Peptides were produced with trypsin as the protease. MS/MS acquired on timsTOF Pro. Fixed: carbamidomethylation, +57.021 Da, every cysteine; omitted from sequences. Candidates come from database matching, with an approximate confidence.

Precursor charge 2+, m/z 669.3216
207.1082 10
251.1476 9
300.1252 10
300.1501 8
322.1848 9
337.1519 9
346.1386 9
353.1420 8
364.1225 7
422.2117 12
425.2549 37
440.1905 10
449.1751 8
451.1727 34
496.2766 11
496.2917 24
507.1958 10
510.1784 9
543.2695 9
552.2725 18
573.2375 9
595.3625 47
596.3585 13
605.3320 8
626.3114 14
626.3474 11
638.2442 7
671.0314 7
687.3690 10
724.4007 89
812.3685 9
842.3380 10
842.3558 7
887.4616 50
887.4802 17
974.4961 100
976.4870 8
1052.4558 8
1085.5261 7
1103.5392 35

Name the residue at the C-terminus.
That is arginine (R).

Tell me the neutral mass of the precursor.
1336.629 Da [(m/z − 1.00728) × 2].

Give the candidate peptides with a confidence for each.
- SFESYEVAHLR, 0.99

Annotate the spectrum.
207.1082: a2
251.1476: internal HL
300.1501: internal EVA
322.1848: internal AHL
346.1386: b3-H2O
425.2549: y3
451.1727: b4
496.2917: y4
543.2695: y9-H2O++
552.2725: y9++
595.3625: y5
724.4007: y6
842.3558: b7
887.4802: y7
974.4961: y8
1085.5261: y9-H2O
1103.5392: y9

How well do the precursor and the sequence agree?
The computed m/z is 669.3279; the error is therefore -9.4 ppm.

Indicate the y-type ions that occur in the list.
y3, y4, y5, y6, y7, y8 and y9.